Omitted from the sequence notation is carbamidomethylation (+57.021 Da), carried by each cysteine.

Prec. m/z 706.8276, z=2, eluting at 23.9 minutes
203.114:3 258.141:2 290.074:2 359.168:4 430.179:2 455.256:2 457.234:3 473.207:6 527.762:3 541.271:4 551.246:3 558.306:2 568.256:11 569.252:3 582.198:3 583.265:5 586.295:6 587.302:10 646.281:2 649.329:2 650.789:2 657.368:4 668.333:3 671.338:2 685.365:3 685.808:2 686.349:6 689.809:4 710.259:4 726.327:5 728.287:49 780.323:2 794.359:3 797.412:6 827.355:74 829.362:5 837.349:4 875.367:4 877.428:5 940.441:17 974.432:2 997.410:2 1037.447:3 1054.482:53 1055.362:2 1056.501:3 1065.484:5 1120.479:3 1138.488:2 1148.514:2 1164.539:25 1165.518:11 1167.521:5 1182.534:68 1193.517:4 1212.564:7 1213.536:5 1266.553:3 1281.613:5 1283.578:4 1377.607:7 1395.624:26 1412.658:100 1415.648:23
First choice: MVQNLVCEYEK
Confidence in the match: very high, 99%
Lower-ranked matches: nothing close
Modified residues: only the fixed ones
Elemental formula: C60H97N15O20S2
Calculated mass: 1411.6476 Da
Mass error: -4.9 ppm
Intensity explained: 56%
Backbone bonds with an ion: 9 of 10
Source protein: CRAL-TRIO domain-containing protein (PDIGIT_LOCUS12139, A0A9W4UQL7)
Species: Periconia digitata
Peak assignments: 568.256 = y4, 728.287 = y5, 827.355 = y6, 940.441 = y7, 1054.482 = y8, 1182.534 = y9, 1281.613 = y10, 359.168 = b3, 473.207 = b4, 586.295 = b5, 685.365 = b6, 974.432 = b8, 1266.553 = b10, 258.141 = y2-H2O, 1037.447 = y8-NH3, 1164.539 = y9-H2O, 1165.518 = y9-NH3, 583.265 = y9-NH3++, 668.333 = b6-NH3, 1120.479 = b9-NH3, 558.306 = a5, 657.368 = a6, 455.256 = internal-VQNL

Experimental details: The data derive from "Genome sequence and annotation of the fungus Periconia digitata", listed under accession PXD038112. Origin (species): Periconia digitata. Proteins were digested with trypsin. Note that the instrument was timsTOF Pro.